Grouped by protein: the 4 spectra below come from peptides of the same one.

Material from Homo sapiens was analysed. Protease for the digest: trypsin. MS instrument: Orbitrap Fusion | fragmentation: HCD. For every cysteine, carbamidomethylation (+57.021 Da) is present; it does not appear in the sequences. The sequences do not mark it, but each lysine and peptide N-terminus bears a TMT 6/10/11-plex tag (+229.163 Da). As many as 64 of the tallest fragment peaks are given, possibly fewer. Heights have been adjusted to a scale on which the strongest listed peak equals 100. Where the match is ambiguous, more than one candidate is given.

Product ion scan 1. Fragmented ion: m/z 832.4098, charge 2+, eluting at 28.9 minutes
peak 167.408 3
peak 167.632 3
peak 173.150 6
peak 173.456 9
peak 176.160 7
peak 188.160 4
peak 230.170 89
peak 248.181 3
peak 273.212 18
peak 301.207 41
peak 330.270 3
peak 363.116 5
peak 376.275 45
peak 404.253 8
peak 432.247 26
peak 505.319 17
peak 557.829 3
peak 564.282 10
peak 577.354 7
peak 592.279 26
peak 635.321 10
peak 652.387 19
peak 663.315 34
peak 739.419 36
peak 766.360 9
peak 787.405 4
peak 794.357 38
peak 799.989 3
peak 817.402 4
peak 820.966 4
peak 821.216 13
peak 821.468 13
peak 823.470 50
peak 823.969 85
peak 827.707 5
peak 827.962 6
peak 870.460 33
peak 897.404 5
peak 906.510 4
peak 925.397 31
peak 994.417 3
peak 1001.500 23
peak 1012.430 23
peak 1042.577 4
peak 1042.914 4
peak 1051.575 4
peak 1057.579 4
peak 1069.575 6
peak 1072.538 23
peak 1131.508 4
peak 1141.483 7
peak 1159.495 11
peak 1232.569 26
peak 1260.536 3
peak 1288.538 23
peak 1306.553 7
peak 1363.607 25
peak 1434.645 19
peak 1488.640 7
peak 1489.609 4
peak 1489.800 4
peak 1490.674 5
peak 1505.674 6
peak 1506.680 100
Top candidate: AMCAMMSFEK
ID confidence: 0.99
Annotated peaks: 230.17 (cleaved tag), 273.21 (a1), 301.21 (b1), 363.12 (MCA internal), 376.28 (y1), 404.25 (a2), 432.25 (b2), 505.32 (y2), 564.28 (a3), 592.28 (b3), 635.32 (a4), 652.39 (y3), 663.32 (b4), 739.42 (y4), 766.36 (a5), 794.36 (b5), 870.46 (y5), 897.40 (a6), 925.40 (b6), 994.42 (b7-H2O), 1001.50 (y6), 1012.43 (b7), 1072.54 (y7), 1131.51 (a8), 1141.48 (b8-H2O), 1159.50 (b8), 1232.57 (y8), 1288.54 (b9), 1363.61 (y9)

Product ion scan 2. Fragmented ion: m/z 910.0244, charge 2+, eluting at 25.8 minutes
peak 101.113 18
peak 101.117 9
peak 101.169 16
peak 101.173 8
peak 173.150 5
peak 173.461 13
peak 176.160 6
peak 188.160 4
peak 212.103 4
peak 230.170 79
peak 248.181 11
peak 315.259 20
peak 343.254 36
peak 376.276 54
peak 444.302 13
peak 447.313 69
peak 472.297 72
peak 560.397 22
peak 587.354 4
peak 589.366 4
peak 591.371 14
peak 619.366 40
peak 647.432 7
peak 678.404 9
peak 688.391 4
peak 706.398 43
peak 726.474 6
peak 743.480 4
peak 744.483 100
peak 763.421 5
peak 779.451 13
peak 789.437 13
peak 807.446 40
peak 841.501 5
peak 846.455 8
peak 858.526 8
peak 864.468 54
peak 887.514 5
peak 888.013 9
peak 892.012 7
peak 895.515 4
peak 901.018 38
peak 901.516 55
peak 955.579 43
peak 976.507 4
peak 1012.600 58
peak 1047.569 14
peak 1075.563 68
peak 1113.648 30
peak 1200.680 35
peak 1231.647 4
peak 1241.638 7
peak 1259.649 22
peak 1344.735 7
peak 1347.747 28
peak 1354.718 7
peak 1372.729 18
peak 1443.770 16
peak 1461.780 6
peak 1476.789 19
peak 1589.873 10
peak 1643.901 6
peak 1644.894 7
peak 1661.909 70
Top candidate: LEFSTGPNPSIAK
ID confidence: 0.99
Annotated peaks: 212.10 (PN internal), 230.17 (cleaved tag), 315.26 (a1), 343.25 (b1), 376.28 (y1), 444.30 (a2), 447.31 (y2), 472.30 (b2), 560.40 (y3), 591.37 (a3), 619.37 (b3), 647.43 (y4), 678.40 (a4), 688.39 (b4-H2O), 706.40 (b4), 726.47 (y5-H2O), 744.48 (y5), 779.45 (a5), 789.44 (b5-H2O), 807.45 (b5), 841.50 (y6-NH3), 846.46 (b6-H2O), 858.53 (y6), 864.47 (b6), 901.02 (p-H2O^2+), 901.52 (p-NH3^2+), 955.58 (y7), 1012.60 (y8), 1047.57 (a8), 1075.56 (b8), 1113.65 (y9), 1200.68 (y10), 1231.65 (a10), 1241.64 (b10-H2O), 1259.65 (b10), 1344.74 (a11), 1347.75 (y11), 1354.72 (b11-H2O), 1372.73 (b11), 1443.77 (b12), 1476.79 (y12)

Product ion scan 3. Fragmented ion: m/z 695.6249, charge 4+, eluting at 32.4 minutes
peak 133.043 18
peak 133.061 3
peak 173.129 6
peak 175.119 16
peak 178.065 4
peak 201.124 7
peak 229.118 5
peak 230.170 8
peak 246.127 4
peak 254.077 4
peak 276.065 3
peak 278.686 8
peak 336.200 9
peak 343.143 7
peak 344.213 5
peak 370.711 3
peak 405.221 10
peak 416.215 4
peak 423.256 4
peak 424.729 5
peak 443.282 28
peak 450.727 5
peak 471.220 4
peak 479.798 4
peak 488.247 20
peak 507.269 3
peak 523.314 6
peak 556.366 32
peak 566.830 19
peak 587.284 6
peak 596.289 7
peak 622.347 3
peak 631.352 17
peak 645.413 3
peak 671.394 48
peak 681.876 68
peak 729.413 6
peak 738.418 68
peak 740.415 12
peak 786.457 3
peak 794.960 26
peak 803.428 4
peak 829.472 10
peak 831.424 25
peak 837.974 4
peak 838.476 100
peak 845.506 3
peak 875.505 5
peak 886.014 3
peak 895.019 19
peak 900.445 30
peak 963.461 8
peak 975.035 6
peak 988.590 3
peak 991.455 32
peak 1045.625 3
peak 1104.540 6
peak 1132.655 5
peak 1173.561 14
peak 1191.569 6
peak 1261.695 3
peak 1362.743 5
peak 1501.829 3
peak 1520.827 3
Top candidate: NVLDCCISLLTESSLKPTDR
ID confidence: 0.99
Annotated peaks: 133.04 (imm(C(cam))), 173.13 (IS-CO internal), 175.12 (y1), 201.12 (IS internal), 229.12 (LD internal), 230.17 (cleaved tag), 276.07 (DC internal), 344.21 (b1), 423.26 (y5^2+), 443.28 (b2), 471.22 (y4-NH3), 479.80 (y6^2+), 488.25 (y4), 523.31 (y7^2+), 556.37 (b3), 566.83 (y8^2+), 622.35 (y9-H2O^2+), 631.35 (y9^2+), 645.41 (SSLK internal), 671.39 (b4), 681.88 (y10^2+), 729.41 (y11-H2O^2+), 738.42 (y11^2+), 794.96 (y12^2+), 803.43 (a5), 829.47 (y13-H2O^2+), 831.42 (b5), 838.48 (y13^2+), 845.51 (y5), 886.01 (y14-H2O^2+), 895.02 (y14^2+), 963.46 (a6), 975.04 (y15^2+), 991.46 (b6), 1045.63 (y7), 1104.54 (b7), 1132.66 (y8), 1173.56 (b8-H2O), 1191.57 (b8), 1261.70 (y9), 1362.74 (y10)

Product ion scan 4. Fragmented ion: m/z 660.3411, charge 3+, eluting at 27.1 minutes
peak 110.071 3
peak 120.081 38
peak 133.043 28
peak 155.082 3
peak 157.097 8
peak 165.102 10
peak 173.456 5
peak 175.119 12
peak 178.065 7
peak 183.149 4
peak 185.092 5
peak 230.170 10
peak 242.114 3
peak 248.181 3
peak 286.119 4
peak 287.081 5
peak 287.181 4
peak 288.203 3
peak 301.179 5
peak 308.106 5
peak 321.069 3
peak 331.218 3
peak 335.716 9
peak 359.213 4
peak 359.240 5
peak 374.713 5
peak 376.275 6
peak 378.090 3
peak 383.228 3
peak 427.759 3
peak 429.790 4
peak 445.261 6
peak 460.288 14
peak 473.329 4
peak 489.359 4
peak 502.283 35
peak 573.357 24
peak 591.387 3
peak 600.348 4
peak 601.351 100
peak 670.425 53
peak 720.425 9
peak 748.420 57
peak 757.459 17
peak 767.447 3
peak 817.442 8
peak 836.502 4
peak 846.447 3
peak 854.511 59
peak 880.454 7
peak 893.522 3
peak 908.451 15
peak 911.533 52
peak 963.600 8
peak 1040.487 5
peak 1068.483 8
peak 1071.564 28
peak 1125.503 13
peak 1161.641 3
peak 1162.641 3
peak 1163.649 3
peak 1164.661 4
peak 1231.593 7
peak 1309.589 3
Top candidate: SQGVFCCGPSPLTAIR
ID confidence: 0.99
Annotated peaks: 120.08 (imm(F)), 133.04 (imm(C(cam))), 155.08 (GP internal), 157.10 (GV internal), 175.12 (y1), 185.09 (PS internal), 230.17 (cleaved tag), 242.11 (GPS internal), 288.20 (y2), 308.11 (FC internal), 321.07 (CC internal), 335.72 (y6^2+), 359.24 (y3), 378.09 (CCG internal), 383.23 (PLTA internal), 427.76 (y8^2+), 445.26 (b2), 460.29 (y4), 502.28 (b3), 573.36 (a4), 601.35 (b4), 670.43 (y6), 720.43 (a5), 748.42 (b5), 757.46 (y7), 836.50 (y8-H2O), 854.51 (y8), 880.45 (a6), 893.52 (y9-H2O), 908.45 (b6), 911.53 (y9), 1040.49 (a7), 1068.48 (b7), 1071.56 (y10), 1125.50 (b8), 1231.59 (y11), 1309.59 (b10)

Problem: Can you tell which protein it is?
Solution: Protein-glutamine gamma-glutamyltransferase 4 (TGM4, P49221).

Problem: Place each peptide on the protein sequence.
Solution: LEFSTGPNPSIAK (60-72), NVLDCCISLLTESSLKPTDR (187-206), AMCAMMSFEK (215-224), SQGVFCCGPSPLTAIR (357-372).

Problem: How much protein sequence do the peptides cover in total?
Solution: covered=59; length=684 residues; coverage=9%